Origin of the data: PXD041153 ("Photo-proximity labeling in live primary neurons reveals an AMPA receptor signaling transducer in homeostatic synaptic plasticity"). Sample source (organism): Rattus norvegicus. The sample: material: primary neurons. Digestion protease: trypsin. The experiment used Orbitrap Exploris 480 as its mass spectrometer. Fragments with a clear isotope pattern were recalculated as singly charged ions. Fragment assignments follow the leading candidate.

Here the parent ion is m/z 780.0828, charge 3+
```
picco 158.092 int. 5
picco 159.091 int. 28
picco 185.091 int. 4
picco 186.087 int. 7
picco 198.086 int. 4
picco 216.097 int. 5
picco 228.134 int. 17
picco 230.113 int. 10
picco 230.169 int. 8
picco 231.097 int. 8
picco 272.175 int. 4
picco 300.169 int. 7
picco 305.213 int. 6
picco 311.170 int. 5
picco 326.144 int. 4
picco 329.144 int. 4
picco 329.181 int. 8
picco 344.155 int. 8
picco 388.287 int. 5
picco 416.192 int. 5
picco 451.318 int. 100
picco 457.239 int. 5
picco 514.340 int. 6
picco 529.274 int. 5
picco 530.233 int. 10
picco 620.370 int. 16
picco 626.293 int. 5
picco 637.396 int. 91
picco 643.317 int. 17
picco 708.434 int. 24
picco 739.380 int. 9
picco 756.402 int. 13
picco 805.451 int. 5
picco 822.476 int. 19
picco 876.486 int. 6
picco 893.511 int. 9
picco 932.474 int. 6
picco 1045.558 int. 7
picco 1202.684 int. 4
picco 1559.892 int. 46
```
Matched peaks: {"451.318": "y1 +K(+304.21)", "637.396": "y2 +W", "708.434": "y3 +A", "822.476": "y4 +N", "893.511": "y5 +A", "228.134": "b2 +IN", "329.181": "b3 +T", "457.239": "b4 +Q", "643.317": "b5 +W", "756.402": "b6 +L", "620.370": "y2-NH3", "805.451": "y4-NH3", "876.486": "y5-NH3", "311.170": "b3-H2O", "626.293": "b5-NH3", "739.380": "b6-NH3", "158.092": "internal AN-CO", "186.087": "internal AN", "198.086": "internal NT-H2O", "216.097": "internal NT", "230.113": "internal TQ", "231.097": "internal TE", "272.175": "internal WL-CO", "300.169": "internal WL", "326.144": "internal NTQ-H2O", "344.155": "internal NTQ", "416.192": "internal TQW", "529.274": "internal TQWL", "530.233": "internal NTQW", "159.091": "immonium W", "305.213": "tag ion"}
Putative peptide: INTQWLLTSGTTEANAWK(+304.21)
Estimated probability: 0.99
Lower-ranked matches: none
Mods: a TMTpro tag on K18 | Precursor error: -1.0 ppm | Matched intensity: 84% | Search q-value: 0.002 | Source protein: Streptavidin (P22629) | Residues: 128-145 | Measured neutral mass: 2337.227 Da